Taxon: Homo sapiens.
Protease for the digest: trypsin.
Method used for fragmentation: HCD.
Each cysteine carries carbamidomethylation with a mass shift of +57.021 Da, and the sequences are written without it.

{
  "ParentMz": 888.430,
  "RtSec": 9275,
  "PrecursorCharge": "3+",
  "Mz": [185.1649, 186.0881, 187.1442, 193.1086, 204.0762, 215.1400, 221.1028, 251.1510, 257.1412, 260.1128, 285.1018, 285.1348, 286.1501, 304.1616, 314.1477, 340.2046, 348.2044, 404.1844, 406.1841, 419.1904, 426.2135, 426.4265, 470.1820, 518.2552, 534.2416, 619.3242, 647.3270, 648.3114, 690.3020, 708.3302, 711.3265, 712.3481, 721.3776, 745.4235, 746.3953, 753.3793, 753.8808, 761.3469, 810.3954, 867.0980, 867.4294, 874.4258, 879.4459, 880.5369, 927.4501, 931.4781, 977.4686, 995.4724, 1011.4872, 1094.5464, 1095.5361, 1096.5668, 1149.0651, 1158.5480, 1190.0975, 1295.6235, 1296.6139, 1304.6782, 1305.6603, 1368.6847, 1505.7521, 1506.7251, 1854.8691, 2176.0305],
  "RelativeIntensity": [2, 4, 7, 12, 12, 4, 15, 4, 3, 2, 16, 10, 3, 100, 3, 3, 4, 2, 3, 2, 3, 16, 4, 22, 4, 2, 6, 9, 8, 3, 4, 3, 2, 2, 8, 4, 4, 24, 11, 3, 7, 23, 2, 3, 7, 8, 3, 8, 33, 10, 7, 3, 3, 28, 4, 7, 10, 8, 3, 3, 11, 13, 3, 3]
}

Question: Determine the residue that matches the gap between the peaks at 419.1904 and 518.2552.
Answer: The separation is 99.0648, consistent with valine (V) at residue mass 99.0684.

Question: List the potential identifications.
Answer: HM[Oxidation]GQQLVGQYPIHFHLAGDVDER
Estimated probability: 0.99

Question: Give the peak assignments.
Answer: {"int. GQ": 186.0881, "b2-CH4SO": 221.1028, "int. IH": 251.1510, "int. HF-CO": 257.1412, "b2": 285.1018, "int. HF": 285.1348, "y2-H2O": 286.1501, "y2": 304.1616, "int. GQQ": 314.1477, "int. PIH": 348.2044, "b4-CH4SO": 406.1841, "y3": 419.1904, "b4": 470.1820, "y4": 518.2552, "b5-CH4SO": 534.2416, "b6-CH4SO": 647.3270, "y11^2": 648.3114, "y6": 690.3020, "b6": 711.3265, "b7-CH4SO": 746.3953, "b13^2": 753.3793, "b13^2 13C": 753.8808, "y7": 761.3469, "b7": 810.3954, "parent-CH4SO^3": 867.0980, "b8": 867.4294, "y8": 874.4258, "y16^2": 927.4501, "b9-CH4SO": 931.4781, "b9-H2O": 977.4686, "b9": 995.4724, "y9": 1011.4872, "b10-CH4SO": 1094.5464, "b10": 1158.5480, "y21^2": 1190.0975, "y11": 1295.6235, "b12-CH4SO": 1304.6782, "b12": 1368.6847, "b13": 1505.7521}

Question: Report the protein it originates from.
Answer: Cell migration-inducing and hyaluronan-binding protein (CEMIP, Q8WUJ3), residues 546 to 568.

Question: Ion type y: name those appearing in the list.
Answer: y2, y3, y4, y6, y7, y8, y9, y11, y16 and y21.

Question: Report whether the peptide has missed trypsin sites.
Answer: None.